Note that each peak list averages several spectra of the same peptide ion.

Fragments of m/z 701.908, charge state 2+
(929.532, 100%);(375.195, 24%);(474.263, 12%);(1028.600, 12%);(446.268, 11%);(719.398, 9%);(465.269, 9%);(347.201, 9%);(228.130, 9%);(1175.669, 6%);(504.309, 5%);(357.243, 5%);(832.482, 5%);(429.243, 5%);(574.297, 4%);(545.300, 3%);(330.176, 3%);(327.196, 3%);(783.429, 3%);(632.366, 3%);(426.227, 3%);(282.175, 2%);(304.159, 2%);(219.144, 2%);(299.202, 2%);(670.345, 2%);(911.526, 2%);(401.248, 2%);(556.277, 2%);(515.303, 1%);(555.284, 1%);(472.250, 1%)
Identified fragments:
357.24	y(3)
504.31	y(4)
632.37	y(5)
719.40	y(6)
832.48	y(7)
929.53	y(8)
465.27	y(8)^2
1028.60	y(9)
1175.67	y(10)
228.13	b(3)
375.20	b(4)
474.26	b(5)
911.53	y(8)-H2O
347.20	a(4)
446.27	a(5)
426.23	int(PISQ)
670.35	int(PISQFP)
Rank 1: GAVFVPISQFPIK (firm, 99%)
Calculated mass: 1401.8020 Da | Explained intensity: 86% | Backbone bonds with an ion: 8 of 12

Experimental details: The material is from Zea mays. Fragmentation type: CID.